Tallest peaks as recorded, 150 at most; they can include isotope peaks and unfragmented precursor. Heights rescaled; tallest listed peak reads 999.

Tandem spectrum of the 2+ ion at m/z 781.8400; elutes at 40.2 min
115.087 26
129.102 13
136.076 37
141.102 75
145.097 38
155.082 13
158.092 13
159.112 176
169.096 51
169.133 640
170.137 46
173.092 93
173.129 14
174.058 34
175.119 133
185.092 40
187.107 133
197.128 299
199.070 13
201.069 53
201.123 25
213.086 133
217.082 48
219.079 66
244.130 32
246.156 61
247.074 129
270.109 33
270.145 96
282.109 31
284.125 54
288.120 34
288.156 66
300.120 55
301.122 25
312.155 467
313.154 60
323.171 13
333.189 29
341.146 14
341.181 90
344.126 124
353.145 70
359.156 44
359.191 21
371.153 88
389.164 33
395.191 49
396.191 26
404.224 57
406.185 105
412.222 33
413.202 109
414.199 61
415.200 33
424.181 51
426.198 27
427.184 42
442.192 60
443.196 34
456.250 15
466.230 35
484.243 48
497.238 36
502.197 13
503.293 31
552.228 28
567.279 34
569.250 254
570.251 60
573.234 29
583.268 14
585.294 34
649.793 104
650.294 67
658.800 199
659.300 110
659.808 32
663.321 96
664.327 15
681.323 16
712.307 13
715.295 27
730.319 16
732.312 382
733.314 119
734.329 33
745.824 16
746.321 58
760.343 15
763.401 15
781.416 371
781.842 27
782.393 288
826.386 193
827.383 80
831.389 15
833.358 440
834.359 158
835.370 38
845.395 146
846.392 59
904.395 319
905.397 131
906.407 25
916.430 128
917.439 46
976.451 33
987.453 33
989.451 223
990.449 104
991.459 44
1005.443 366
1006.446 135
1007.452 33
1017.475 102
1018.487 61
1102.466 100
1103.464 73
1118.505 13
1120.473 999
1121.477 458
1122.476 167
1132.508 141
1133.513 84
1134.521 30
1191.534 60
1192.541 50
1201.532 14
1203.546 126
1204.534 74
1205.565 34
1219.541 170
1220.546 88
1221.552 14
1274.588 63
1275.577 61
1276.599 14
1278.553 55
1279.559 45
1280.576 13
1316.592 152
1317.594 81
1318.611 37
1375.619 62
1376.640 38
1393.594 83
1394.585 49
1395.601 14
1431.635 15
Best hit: MDPVDTATYYC[Carbamidomethyl]AR (90%)
Modifications: carbamidomethylation on C11 | Explained intensity: 59% | Bond coverage: 11 of 12
Identified fragments: Y immonium = 136.076, int. TA-28 = 145.097, int. TA-18 = 155.082, y1-17 = 158.092, int. PV-28 = 169.133, int. PV-28 13C = 170.137, int. TA = 173.092, y1 = 175.119, int. DP-28 = 185.092, int. PV = 197.128, int. DT-18 = 199.070, int. DP = 213.086, int. DT = 217.082, a2 = 219.079, y2 = 246.156, b2 = 247.074, int. DTA-18 = 270.109, int. DTA = 288.120, int. DPV = 312.155, b3 = 344.126, y3-17 = 389.164, y3 = 406.185, int. PVDT = 413.202, int. DPVD = 427.184, int. PVDTA = 484.243, y4-17 = 552.228, y4 = 569.250, y4 13C = 570.251, y11-18(2+) = 649.793, y11-18(2+) 13C = 650.294, y11(2+) = 658.800, y11(2+) 13C = 659.300, y5 = 732.312, y5 13C = 733.314, y6 = 833.358, y6 13C = 834.359, y7 = 904.395, y7 13C = 905.397, y7 13C2 = 906.407, y8 = 1005.443, y8 13C = 1006.446, y8 13C2 = 1007.452, y9-18 = 1102.466, y9-18 13C = 1103.464, y9 = 1120.473, y9 13C = 1121.477, y9 13C2 = 1122.476, y10-18 = 1201.532, y10 = 1219.541, y10 13C = 1220.546, y10 13C2 = 1221.552, y11 = 1316.592, y11 13C = 1317.594

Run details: The biological source of the sample is Homo sapiens. The fragmentation method was HCD.